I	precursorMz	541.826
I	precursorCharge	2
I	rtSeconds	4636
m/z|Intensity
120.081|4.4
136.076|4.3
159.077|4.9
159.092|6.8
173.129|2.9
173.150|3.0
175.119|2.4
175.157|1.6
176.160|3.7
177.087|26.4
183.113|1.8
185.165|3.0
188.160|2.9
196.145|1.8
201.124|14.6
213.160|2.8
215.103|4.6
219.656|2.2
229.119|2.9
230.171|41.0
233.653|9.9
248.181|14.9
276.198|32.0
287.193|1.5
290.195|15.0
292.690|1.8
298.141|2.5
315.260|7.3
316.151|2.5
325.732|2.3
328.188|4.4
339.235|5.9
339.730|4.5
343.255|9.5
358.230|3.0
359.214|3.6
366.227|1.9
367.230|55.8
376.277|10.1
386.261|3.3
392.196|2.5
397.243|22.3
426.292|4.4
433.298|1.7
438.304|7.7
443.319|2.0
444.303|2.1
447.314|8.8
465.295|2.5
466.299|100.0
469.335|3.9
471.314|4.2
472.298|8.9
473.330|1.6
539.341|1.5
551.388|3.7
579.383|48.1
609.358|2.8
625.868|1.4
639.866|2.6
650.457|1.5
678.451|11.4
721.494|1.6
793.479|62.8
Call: (+229.16)-HVIVDLSA, probability 99%
Modified residues: a TMT 6/10/11-plex tag on the N-terminus; Elemental formula: C46[13C]4H84N11[15N]O14; Calculated mass: 1081.6334 Da; Explained intensity: 68%; Taxon: Mus musculus; Neutral mass: 1081.637 Da
Fragment ions:
- y2-H2O+, 159.077
- int(LS-CO), 173.129
- y2+, 177.087
- int(LS-H2O), 183.113
- int(VI-CO), 185.165
- int(LS), 201.124
- int(VI), 213.160
- int(VD), 215.103
- int(DL), 229.119
- tag ion, 230.171
- int(DLS-H2O), 298.141
- int(DLS), 316.151
- int(IVD), 328.188
- a1+, 339.235
- b4++, 339.730
- b1+, 367.230
- b5++, 397.243
- a2+, 438.304
- b2+, 466.299
- a3+, 551.388
- b3+, 579.383
- a4+, 650.457
- b4+, 678.451
- b5+, 793.479

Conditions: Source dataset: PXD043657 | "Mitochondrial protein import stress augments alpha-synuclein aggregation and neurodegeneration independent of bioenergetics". Taxon: Mus musculus. Experimental condition: material: spinal cord, Triton X-100 insoluble fraction; extract: 0.5% Triton X-100 insoluble fraction. The proteins had been digested by trypsin. The measurements were made on Orbitrap Fusion Lumos.